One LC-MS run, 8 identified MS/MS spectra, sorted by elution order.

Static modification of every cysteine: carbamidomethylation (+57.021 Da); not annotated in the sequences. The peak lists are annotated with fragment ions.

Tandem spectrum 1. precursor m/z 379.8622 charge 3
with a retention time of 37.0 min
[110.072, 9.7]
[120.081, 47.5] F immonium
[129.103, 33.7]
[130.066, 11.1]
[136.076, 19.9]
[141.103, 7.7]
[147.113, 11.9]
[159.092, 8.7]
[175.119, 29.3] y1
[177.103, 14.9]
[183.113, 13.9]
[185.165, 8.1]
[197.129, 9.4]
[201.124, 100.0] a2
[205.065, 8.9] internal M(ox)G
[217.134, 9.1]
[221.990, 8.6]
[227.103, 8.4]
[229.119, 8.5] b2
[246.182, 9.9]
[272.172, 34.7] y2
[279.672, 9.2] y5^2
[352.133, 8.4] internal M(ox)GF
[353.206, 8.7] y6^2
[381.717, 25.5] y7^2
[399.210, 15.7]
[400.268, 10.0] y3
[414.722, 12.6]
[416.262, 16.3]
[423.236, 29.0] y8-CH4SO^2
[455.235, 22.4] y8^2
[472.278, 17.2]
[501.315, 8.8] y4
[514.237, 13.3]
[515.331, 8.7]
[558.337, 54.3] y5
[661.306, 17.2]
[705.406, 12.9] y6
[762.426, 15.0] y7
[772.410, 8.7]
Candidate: DLM(ox)GFGTKPR
How sure: very high
Mods: oxidation on M3 | Monoisotopic mass: 1136.5648 Da | Protein: Serine/threonine-protein kinase mTOR (MTOR, P42345) | Protein positions: 302-311 | Residues the ladder does not order: D1-L2

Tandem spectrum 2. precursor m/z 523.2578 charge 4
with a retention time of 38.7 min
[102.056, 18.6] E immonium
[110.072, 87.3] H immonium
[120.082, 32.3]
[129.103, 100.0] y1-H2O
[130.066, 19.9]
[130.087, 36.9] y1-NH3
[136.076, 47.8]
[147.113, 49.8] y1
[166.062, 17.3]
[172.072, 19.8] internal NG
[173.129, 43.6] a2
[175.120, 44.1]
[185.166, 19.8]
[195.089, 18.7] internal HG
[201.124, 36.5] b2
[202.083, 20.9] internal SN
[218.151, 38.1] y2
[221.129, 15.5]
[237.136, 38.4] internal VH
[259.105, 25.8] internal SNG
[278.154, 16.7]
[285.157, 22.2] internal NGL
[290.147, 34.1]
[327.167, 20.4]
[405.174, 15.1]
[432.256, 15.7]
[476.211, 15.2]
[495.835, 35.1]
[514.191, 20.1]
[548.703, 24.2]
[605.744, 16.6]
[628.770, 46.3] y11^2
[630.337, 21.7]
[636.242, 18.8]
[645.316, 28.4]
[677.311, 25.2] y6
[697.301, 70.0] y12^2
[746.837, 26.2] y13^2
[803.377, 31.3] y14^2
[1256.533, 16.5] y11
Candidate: LSNGLLVHGPQCHSENEAK
How sure: high
Mods: only the fixed ones | Monoisotopic mass: 2089.0011 Da | Protein: 5'-3' exoribonuclease 1 (XRN1, Q8IZH2) | Protein positions: 1476-1494 | Residues the ladder does not order: L1-S2, N3-L5, G9-H13, S14-E17

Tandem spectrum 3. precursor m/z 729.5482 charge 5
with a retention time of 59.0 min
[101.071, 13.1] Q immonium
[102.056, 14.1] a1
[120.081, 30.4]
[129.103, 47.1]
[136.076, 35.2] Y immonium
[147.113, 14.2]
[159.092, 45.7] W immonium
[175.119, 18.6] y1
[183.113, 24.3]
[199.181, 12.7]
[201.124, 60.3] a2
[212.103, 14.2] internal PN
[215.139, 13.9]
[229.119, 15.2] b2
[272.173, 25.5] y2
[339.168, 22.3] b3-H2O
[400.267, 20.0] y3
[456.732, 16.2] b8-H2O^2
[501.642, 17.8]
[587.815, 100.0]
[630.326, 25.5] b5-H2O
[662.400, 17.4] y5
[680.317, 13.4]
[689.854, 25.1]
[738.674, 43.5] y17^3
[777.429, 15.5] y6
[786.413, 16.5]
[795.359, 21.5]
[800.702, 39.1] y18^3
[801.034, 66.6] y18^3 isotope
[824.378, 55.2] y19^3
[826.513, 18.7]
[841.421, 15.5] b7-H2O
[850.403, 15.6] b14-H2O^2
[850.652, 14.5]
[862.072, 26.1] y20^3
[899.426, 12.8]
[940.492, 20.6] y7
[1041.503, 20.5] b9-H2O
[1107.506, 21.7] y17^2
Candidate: EVQKYPNAELAWCQEEHKNQGYYDYVKPR selected as M+1
How sure: high
Mods: only the fixed ones | Monoisotopic mass: 3641.6998 Da | Protein: 2-oxoglutarate dehydrogenase complex component E1 (OGDH, Q02218) | Protein positions: 944-972 | Residues the ladder does not order: E1-V2, Q3-E9, C13-Y22, Y25-V26

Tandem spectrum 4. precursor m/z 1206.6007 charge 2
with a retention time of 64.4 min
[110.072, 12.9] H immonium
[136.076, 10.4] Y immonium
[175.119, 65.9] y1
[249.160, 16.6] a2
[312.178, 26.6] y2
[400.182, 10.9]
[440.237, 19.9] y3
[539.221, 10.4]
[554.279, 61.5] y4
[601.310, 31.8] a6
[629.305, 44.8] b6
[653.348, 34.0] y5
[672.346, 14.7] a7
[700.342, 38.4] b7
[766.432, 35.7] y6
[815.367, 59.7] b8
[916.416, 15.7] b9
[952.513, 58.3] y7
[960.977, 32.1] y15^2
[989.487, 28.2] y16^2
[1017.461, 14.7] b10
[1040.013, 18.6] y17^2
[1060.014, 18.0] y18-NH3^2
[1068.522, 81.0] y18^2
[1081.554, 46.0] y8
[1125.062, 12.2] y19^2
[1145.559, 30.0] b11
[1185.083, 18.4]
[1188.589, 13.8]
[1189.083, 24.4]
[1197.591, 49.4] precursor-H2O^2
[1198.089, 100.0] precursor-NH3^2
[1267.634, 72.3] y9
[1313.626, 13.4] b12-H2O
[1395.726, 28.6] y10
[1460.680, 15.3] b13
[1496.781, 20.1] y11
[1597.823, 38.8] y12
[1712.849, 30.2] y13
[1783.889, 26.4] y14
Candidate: YIGTGHADTTKWEWLVNQHR
How sure: very high
Mods: none | Monoisotopic mass: 2411.1771 Da | Protein: Splicing factor 3B subunit 5 (SF3B5, Q9BWJ5) | Protein positions: 18-37 | Residues the ladder does not order: none

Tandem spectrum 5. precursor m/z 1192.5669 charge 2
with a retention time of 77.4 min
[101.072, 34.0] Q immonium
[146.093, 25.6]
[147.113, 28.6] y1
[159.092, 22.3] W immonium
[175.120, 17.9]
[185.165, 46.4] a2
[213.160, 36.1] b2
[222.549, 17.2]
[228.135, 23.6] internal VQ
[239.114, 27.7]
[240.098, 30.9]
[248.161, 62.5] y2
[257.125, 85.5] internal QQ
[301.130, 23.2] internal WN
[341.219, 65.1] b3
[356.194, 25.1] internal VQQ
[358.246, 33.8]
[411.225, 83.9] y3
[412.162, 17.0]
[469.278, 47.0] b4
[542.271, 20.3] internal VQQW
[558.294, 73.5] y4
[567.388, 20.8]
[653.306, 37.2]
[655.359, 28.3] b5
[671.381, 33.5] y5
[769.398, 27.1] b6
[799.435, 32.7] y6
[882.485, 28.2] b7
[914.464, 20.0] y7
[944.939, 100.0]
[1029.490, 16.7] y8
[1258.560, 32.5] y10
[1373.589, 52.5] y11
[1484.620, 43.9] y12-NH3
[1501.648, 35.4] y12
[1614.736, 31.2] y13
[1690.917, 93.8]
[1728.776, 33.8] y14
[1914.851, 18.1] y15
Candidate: IVQQWNLQDNDDDQLFYTK selected as M+1
How sure: high
Mods: none | Monoisotopic mass: 2382.1128 Da | Protein: Procollagen-lysine,2-oxoglutarate 5-dioxygenase 2 (PLOD2, O00469) | Protein positions: 179-197 | Residues the ladder does not order: I1-V2, N10-D11

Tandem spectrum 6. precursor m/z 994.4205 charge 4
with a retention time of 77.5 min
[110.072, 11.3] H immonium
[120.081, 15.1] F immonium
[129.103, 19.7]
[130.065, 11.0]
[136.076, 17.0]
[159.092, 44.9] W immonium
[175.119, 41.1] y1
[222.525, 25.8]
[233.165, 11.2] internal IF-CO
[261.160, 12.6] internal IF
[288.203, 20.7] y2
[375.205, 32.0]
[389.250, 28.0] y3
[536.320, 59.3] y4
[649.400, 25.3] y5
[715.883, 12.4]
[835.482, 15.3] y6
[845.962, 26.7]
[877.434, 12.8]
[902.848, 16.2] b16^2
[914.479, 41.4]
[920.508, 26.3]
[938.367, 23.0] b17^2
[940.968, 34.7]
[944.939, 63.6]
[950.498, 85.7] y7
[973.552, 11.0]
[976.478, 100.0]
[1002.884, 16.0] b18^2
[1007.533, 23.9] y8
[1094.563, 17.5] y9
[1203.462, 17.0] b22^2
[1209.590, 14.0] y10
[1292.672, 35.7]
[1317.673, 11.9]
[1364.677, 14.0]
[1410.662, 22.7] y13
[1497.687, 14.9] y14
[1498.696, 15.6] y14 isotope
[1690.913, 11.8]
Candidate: WKAEQSHDDSSSEDSDAETDGQASGGSDSGDWIFTIR selected as M+1
How sure: high
Mods: none | Monoisotopic mass: 3972.6430 Da | Protein: Serine/threonine-protein kinase 24 (STK24, Q9Y6E0) | Protein positions: 306-342 | Residues the ladder does not order: W1-D16, T19-Q22, G25-S27

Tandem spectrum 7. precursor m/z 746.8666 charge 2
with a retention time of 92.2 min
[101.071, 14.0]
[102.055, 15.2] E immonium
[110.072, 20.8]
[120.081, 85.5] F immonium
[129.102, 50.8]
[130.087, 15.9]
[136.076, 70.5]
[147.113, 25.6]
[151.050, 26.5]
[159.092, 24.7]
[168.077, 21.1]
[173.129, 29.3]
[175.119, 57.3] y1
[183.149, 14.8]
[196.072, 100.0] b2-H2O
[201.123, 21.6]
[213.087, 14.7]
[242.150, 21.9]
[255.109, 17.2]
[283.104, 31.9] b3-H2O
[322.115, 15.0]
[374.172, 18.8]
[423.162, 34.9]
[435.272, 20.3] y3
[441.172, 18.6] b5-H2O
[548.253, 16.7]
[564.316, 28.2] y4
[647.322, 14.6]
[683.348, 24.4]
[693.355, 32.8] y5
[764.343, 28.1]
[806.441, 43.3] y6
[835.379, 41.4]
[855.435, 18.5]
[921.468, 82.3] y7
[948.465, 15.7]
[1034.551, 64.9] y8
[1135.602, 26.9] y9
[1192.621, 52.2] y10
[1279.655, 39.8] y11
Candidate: (ac)-NGSGTLDLEEFLR
How sure: very high
Mods: acetylation on the N-terminus | Monoisotopic mass: 1491.7205 Da | Protein: Calcyphosin (CAPS, Q13938) | Protein positions: 158-170 | Residues the ladder does not order: N1-G2, F11-L12

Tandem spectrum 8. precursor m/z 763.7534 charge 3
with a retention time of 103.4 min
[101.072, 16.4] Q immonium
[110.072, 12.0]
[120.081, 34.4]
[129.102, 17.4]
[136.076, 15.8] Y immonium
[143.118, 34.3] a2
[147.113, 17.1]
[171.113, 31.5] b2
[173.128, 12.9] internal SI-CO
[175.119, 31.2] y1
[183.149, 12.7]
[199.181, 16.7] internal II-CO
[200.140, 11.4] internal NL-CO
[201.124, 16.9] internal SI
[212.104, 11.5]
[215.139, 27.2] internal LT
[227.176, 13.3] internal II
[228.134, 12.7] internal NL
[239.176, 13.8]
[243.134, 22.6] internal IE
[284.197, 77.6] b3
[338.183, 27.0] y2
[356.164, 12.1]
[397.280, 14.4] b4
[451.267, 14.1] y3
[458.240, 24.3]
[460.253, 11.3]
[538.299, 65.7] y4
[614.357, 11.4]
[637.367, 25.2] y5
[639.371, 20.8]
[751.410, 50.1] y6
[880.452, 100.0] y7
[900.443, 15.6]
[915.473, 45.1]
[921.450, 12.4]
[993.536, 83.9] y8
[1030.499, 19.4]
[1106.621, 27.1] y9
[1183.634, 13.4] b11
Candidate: GIILTDNLTNQLIENVSIYR
How sure: very high
Mods: none | Monoisotopic mass: 2288.2376 Da | Protein: Low density lipoprotein receptor adapter protein 1 (LDLRAP1, Q5SW96) | Protein positions: 96-115 | Residues the ladder does not order: G1-I2, T5-Q11

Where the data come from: The sample originates from Homo sapiens. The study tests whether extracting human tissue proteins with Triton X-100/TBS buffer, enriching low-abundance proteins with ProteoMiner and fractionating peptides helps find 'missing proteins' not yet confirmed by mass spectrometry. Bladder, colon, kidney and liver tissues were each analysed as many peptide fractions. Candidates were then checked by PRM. Recorded for this sample: material: bladder tissue; method: LC-MS/MS, Q Exactive HF. Digest: trypsin. Peptide fragmentation: HCD.